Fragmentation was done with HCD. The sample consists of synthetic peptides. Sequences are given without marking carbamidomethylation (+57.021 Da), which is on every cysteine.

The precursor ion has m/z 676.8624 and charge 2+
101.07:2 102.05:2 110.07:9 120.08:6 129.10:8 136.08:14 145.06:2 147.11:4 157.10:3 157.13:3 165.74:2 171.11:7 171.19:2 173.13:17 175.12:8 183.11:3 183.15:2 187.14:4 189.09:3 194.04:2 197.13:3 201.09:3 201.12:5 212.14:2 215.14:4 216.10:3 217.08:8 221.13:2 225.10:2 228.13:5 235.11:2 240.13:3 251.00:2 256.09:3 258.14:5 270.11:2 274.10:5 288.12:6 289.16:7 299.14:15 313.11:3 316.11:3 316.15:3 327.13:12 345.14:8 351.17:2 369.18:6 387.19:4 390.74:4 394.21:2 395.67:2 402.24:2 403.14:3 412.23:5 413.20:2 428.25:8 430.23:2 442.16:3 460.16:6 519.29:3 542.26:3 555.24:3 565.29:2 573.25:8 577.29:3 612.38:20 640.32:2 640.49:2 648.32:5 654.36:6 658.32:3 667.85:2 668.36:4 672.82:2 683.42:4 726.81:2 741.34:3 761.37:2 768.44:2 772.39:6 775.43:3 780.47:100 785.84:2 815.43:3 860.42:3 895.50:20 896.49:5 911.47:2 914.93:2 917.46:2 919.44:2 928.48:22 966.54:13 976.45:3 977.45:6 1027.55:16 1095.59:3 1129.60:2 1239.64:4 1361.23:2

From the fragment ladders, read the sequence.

The precursor's neutral mass is 1351.710 Da, given m/z 676.8624 and charge 2+.

y series, reading in from the C-terminus, initial value water plus a proton (19.018):
y1 175.12: +156.10 = R
y 289.16: +114.04 = tentatively N, or G + G
y 402.24: +113.08 = L/I
y 612.38: +210.14 = a gap that could be L/I + P
y 683.42: +71.04 = A
y 780.47: +97.05 = P
y 895.50: +115.03 = D
y 966.54: +71.04 = A
y 1095.59: +129.05 = E
y 1239.64: +144.05 = a gap that could be G + S
What remains between the final y ion and the whole peptide (MH+)? 113.08 = L/I

In the b series, reading runs from the N-terminus and begins at a proton (1.007):
b2 171.11: +170.10 = a gap that could be A + V, or G + L/I
b3 258.14: +87.03 = S
b4 387.19: +129.05 = E
b 573.25: +186.06 = a gap that could be W, or A + D, or E + G
b 741.34: +168.09 = a gap that could be A + P

Across the two ladders, b 171.11 to the complement of y 1239.64: 57.03 = G

What the steps support is LGSEADPA[gap 210.14]L[gap 114.04]R; they leave the rest open. Leu and Ile weigh the same, so both are written L.

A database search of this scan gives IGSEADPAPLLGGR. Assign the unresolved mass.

- PL: calculated 210.137, observed 210.14
- GG: calculated 114.043, observed 114.04
Its calculated mass is 1351.710 Da, and the precursor gives 1351.710.

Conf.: 99%
Fragment annotation: immonium E 102.05 | GS internal 145.06 | b2 171.11 | y1 175.12 | SE-CO internal 189.09 | EA internal 201.09 | SE internal 217.08 | LGG internal 228.13 | b3-H2O 240.13 | GSE-H2O internal 256.09 | b3 258.14 | SEA-H2O internal 270.11 | GSE internal 274.10 | SEA internal 288.12 | y3 289.16 | EAD internal 316.11 | GSEA internal 345.14 | b4-H2O 369.18 | b4 387.19 | y8++ 390.74 | y4 402.24 | b6-H2O 555.24 | b6 573.25 | y6 612.38 | prec-H2O++ 667.85 | prec-NH3++ 668.36 | y7 683.42 | b8 741.34 | y8 780.47 | y9 895.50 | y10 966.54 | y11 1095.59 | y13 1239.64